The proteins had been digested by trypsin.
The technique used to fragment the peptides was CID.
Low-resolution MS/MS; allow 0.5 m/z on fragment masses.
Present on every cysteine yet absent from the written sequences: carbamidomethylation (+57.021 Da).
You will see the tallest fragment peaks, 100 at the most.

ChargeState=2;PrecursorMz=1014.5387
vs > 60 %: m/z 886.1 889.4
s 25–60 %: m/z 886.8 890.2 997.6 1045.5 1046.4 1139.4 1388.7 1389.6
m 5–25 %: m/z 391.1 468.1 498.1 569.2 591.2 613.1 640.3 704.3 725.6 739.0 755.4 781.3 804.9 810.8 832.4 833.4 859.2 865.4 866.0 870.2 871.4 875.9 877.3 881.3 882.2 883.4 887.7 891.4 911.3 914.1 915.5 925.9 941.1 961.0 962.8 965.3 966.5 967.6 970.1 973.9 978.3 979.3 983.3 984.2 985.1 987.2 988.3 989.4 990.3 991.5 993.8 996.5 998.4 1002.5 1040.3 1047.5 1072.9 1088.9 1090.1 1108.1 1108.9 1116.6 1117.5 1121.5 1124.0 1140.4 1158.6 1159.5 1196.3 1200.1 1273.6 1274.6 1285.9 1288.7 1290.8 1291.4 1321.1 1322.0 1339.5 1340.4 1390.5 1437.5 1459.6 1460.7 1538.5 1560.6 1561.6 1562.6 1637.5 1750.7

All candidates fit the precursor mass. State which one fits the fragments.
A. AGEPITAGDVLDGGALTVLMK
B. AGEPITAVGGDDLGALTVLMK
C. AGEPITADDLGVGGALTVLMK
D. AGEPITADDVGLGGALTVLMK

C = AGEPITADDLGVGGALTVLMK. A count of matched b and y ions gives 22 for A, 19 for B, 28 for C and 25 for D.

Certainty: very high, 99%
Interpreted peaks:
886.1,y18^2
889.4,y9
890.2,y9 M+1
1045.5,y11
1139.4,b12
1388.7,y14
1046.4,y11 M+1
1389.6,y14 M+1
832.4,y8
983.3,b10
988.3,y10
1560.6,y16
1158.6,y12
1140.4,b12 M+1
1561.6,y16 M+1
1459.6,y15
984.2,b10 M+1
1273.6,y13
1460.7,y15 M+1
591.2,y5
640.3,b7
1159.5,y12 M+1
870.2,b9
965.3,b10-18
704.3,y6
391.1,y3
1437.5,b16
989.4,y10 M+1
833.4,y8 M+1
755.4,b8
468.1,b5
1040.3,b11
1196.3,b13
569.2,b6
1121.5,b12-18
1274.6,y13 M+1
1538.5,b17
781.3,y16^2
1750.7,b19